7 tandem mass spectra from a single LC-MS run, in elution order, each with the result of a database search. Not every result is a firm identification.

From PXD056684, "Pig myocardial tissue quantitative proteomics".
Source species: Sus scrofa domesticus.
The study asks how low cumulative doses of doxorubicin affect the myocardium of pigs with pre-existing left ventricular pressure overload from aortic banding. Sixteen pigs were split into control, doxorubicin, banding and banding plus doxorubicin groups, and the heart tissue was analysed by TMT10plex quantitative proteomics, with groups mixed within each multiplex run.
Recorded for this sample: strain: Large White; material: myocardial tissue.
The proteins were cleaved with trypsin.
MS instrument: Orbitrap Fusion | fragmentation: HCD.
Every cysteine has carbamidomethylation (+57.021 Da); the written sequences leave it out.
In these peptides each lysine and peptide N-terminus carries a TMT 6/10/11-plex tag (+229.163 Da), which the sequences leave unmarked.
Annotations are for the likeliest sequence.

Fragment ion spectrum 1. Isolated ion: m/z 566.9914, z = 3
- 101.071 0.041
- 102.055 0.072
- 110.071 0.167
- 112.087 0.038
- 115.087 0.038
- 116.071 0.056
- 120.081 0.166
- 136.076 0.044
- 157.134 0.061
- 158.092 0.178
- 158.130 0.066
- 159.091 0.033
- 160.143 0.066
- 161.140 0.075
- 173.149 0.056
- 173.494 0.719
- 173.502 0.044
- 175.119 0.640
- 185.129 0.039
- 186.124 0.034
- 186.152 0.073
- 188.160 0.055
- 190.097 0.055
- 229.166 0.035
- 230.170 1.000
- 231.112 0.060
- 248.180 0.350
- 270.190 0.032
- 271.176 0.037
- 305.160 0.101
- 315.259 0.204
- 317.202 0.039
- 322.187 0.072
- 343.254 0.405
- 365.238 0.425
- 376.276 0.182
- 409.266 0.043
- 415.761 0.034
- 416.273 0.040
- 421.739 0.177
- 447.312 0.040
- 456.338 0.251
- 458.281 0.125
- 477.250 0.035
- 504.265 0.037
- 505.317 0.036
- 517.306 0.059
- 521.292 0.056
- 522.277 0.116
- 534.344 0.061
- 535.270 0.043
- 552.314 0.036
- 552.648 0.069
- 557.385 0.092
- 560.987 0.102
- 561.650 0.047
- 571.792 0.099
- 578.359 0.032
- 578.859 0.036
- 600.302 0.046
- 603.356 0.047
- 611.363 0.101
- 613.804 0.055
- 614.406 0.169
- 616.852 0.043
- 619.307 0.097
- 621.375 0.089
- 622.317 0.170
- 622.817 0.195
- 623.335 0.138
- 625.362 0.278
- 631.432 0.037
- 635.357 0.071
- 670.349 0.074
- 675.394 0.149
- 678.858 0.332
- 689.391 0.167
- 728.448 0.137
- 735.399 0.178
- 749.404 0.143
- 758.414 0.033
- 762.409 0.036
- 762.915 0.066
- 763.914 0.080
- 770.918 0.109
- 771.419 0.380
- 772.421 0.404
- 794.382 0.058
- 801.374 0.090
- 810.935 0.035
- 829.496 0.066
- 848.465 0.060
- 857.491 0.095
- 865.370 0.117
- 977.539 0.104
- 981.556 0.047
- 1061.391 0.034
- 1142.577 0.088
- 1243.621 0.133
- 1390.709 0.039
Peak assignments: none
Call: none found

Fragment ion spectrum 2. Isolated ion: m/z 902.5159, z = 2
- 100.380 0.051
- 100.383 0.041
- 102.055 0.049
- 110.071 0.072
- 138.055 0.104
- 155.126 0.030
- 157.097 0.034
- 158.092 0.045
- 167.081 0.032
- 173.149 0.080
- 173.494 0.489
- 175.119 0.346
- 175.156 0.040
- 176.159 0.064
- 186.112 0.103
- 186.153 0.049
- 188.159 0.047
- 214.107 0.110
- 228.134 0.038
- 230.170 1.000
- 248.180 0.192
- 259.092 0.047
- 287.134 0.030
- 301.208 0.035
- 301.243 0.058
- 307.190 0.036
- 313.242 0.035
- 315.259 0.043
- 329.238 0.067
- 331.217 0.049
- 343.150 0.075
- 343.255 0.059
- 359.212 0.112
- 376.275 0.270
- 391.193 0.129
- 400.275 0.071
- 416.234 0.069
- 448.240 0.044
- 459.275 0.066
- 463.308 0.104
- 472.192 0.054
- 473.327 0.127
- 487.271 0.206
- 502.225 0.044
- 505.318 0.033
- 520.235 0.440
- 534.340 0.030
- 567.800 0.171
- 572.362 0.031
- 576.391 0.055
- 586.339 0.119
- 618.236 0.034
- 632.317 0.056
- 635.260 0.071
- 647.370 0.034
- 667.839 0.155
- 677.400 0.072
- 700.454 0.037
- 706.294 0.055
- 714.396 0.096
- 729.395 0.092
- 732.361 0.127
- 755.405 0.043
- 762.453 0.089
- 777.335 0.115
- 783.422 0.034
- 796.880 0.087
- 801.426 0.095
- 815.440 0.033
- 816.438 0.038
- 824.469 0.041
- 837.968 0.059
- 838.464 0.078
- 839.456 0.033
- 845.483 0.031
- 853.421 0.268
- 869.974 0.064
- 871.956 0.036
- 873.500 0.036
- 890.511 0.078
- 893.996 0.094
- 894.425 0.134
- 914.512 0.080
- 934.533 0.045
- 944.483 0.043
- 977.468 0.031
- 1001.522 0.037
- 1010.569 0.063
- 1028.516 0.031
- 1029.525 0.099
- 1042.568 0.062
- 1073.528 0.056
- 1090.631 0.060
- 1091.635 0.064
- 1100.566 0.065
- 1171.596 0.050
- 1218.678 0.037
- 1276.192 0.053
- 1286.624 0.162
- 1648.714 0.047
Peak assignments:
ion	m/z
y1 +K	376.275
y2 +P	473.327
y7	890.511
y9 +SL	1090.631
b1 +A	301.208
b3 +SA	459.275
b6 +GTP	714.396
b7 +S	801.426
b8 +L	914.512
b7-H2O	783.422
prec-NH3++	893.996
whole tag	230.170
y9 isotope	1091.635
Call: ASAGTPSLSSGVSPK
ID confidence: 60%
Competing matches: none found

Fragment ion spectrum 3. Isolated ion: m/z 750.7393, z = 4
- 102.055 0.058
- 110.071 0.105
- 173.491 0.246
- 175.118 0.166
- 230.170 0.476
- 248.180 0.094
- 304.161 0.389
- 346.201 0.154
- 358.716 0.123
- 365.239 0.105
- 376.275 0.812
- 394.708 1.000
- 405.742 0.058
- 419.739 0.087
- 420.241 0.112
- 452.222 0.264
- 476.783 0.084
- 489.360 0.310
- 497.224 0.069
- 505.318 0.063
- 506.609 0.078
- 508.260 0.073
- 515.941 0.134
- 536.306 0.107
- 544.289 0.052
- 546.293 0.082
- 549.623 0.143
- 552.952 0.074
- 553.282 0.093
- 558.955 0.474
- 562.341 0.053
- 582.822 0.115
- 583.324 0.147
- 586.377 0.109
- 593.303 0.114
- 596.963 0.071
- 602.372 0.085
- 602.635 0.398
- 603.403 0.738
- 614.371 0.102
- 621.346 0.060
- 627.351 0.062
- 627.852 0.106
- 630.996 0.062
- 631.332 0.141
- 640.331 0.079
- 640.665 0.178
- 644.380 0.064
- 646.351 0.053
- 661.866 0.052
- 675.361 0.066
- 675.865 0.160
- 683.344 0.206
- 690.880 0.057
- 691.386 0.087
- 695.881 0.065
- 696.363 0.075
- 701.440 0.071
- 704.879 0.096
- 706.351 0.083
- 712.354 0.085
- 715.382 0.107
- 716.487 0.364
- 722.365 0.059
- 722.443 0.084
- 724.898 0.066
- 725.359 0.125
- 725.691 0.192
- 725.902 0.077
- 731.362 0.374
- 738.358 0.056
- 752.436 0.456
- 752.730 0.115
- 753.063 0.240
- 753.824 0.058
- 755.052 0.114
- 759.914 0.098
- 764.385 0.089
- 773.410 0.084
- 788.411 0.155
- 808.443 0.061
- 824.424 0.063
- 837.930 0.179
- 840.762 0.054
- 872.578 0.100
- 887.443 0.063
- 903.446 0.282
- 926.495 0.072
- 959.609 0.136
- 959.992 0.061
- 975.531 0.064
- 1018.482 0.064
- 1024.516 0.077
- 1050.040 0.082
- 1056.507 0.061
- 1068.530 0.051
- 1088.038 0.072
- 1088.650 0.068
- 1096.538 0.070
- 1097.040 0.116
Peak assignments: none
Call: not identified

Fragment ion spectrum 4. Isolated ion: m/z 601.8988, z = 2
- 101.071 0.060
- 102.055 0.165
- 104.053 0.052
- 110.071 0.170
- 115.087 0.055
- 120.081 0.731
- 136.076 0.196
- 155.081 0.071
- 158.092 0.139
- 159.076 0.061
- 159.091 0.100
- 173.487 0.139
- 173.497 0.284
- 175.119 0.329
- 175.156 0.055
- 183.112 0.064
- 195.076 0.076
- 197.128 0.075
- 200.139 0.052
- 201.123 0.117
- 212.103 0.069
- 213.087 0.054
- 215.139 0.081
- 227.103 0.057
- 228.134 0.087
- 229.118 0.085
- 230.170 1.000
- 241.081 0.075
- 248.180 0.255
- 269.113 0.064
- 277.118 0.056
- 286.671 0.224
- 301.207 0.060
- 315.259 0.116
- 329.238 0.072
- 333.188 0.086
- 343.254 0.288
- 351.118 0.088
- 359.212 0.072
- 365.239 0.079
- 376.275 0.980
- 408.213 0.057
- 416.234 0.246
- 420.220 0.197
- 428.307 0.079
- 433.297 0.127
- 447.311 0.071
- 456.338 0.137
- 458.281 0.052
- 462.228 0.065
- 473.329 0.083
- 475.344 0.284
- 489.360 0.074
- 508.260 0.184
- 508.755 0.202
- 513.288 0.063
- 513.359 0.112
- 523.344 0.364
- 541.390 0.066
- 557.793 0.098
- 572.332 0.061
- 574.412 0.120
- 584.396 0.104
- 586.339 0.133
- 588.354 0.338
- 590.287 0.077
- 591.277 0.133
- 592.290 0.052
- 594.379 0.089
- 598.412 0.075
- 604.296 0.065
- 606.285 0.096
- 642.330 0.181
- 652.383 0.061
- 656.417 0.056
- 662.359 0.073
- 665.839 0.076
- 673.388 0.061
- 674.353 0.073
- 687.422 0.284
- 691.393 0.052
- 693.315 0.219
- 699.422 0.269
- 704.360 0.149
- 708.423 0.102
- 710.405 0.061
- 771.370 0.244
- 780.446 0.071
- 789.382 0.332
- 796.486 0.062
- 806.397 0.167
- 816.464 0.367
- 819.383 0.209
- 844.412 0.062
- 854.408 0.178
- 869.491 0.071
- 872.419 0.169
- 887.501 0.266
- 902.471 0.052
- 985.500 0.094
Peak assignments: none
Call: none found

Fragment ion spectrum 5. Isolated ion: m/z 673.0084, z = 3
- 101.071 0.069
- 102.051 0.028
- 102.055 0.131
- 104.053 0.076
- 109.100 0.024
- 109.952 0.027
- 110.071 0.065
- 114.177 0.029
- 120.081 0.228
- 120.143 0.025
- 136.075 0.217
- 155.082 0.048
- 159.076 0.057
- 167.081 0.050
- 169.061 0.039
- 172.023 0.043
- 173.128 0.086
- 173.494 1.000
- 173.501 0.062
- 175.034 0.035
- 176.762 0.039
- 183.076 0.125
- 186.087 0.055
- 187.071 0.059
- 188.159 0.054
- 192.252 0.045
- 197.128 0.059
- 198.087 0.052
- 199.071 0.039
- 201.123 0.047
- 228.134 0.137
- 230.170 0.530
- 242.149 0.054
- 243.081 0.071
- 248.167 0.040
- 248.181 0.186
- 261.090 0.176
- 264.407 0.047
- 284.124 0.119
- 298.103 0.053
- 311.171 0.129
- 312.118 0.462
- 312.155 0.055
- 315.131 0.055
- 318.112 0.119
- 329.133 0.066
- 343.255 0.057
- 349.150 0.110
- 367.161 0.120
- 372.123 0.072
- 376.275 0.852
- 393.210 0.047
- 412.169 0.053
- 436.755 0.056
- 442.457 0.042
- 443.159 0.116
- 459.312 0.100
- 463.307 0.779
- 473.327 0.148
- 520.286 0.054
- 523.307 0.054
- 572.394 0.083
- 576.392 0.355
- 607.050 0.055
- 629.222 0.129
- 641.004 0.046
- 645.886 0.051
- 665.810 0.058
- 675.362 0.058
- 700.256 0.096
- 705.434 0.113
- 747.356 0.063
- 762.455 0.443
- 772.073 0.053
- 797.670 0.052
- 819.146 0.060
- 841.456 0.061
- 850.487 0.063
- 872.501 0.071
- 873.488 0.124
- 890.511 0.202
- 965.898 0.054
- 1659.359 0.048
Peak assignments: none
Call: unknown

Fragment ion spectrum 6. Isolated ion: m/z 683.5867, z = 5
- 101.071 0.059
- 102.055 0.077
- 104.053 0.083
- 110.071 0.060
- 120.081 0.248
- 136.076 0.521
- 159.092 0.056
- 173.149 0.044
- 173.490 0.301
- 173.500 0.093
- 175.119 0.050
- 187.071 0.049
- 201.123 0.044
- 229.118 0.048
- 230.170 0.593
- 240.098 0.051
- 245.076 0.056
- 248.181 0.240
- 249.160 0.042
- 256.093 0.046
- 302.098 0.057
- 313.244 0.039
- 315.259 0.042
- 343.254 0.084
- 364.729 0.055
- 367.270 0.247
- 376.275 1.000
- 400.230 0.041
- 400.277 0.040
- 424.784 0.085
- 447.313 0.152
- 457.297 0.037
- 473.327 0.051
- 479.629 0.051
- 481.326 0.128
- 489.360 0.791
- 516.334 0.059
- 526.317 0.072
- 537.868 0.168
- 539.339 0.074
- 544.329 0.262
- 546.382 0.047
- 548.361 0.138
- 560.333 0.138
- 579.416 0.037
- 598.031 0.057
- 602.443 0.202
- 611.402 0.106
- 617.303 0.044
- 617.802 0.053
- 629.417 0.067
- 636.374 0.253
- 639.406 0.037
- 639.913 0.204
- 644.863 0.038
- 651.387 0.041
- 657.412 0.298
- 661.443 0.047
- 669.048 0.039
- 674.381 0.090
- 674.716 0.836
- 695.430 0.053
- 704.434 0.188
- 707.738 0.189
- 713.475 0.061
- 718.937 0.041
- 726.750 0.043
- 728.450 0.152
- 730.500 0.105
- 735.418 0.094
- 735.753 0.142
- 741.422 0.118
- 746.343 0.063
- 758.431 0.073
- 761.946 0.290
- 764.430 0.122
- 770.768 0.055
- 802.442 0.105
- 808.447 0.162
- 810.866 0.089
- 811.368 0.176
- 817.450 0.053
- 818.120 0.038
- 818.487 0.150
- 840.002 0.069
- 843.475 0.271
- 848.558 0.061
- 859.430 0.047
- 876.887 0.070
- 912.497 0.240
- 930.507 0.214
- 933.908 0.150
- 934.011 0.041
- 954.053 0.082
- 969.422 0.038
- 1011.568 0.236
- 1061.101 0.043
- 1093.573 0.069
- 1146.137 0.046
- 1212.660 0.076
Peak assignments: none
Call: unknown
Part of the spectrum fits: LGGSLADSYLDEGFLLDKK (4+), giving y1 376.275, b2 400.277, b3 457.297, b4 544.329, b5 657.412, b6 728.450, b7 843.475, y3 848.558, b8 930.507, b9 1093.573

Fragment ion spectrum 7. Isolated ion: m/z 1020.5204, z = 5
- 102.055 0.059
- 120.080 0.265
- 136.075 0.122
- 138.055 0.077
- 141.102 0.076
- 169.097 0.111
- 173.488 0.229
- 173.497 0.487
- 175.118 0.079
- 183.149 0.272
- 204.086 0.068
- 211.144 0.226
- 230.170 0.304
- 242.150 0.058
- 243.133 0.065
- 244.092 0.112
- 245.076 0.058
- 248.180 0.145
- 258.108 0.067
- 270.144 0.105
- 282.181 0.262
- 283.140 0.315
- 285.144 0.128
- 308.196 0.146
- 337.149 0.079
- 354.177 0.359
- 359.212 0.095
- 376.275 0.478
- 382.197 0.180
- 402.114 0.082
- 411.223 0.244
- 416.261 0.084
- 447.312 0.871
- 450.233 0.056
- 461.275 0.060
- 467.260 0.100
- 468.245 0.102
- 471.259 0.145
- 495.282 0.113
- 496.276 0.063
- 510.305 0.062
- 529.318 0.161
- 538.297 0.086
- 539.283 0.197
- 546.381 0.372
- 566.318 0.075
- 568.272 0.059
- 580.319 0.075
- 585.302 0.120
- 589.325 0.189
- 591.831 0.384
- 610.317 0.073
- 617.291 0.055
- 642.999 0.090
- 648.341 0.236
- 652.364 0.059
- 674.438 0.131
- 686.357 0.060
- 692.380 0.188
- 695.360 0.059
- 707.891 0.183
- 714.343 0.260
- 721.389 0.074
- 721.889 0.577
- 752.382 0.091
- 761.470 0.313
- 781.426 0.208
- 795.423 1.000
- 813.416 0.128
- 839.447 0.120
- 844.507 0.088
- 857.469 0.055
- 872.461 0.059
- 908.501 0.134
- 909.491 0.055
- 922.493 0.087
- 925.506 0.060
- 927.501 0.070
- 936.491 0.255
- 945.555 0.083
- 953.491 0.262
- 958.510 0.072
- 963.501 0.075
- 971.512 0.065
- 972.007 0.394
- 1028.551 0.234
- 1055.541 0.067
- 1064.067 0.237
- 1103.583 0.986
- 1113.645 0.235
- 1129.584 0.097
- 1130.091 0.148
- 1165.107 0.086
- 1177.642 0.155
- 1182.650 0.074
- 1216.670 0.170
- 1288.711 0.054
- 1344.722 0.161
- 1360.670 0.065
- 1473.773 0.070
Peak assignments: none
Call: not identified